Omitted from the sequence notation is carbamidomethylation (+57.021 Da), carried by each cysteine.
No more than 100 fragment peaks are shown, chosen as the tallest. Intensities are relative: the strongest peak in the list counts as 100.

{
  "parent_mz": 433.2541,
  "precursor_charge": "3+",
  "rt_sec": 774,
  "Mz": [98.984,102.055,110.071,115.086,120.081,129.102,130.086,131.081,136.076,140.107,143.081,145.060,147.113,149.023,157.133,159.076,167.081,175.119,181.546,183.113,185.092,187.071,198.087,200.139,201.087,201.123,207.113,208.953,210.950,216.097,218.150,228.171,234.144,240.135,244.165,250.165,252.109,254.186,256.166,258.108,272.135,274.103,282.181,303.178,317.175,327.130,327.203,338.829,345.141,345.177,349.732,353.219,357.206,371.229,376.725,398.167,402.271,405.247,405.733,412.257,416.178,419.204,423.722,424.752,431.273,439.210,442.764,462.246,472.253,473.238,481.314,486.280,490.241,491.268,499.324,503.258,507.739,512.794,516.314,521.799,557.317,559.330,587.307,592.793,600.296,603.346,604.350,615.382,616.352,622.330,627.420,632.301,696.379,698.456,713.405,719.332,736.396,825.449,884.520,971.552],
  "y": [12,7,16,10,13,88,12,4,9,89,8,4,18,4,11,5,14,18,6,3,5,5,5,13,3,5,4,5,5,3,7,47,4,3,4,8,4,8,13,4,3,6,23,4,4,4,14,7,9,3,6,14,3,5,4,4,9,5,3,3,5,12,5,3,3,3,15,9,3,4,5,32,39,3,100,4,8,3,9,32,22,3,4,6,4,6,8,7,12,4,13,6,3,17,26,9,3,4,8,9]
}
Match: K(prop)AASGEAKPK(prop)AK (prob. 0.90)
PTMs: propionylation on K1 and propionylation on K10
Elemental formula: C57H100N16O18
Calculated mass: 1296.7402 Da
Error: +0.2 ppm
Intensity explained: 51%
Bonds covered: 10 of 11
Measured neutral mass: 1296.740 Da
Peak annotations: y4 at 499.32, y1-H2O at 129.10, a2 at 228.17, y9++ at 486.28, y10++ at 521.80, y11++ at 557.32, y1 at 147.11, y6 at 698.46, y8++ at 442.76, b3 at 327.20, PK(prop)A internal at 353.22, b2 at 256.17, y5 at 627.42, y2-H2O at 200.14, y1-NH3 at 130.09, a1 at 157.13, y9 at 971.55, y3 at 402.27, ASGE internal at 345.14, y8 at 884.52, y4++ at 250.17, immonium E at 102.06, y2 at 218.15, SGE internal at 274.10, y6++ at 349.73, y4-H2O at 481.31, y2-NH3 at 201.12, y7-H2O++ at 405.25, ASG-H2O internal at 198.09, b6 at 600.30, GEA internal at 258.11, y10-H2O++ at 512.79, ASG internal at 216.10

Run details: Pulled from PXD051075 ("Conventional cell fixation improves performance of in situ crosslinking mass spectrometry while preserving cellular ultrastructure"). The study covers Escherichia coli and Homo sapiens. Conditions of this sample: strain: A549; material: cells; treatment: 4% formaldehyde fixation; dose: 1 mM labeling reagent; time: 30 min labeling; medium: Ham's F-12K with 10% FBS. For digestion, trypsin was used. The spectra come from Orbitrap Eclipse, and fragmentation was by HCD.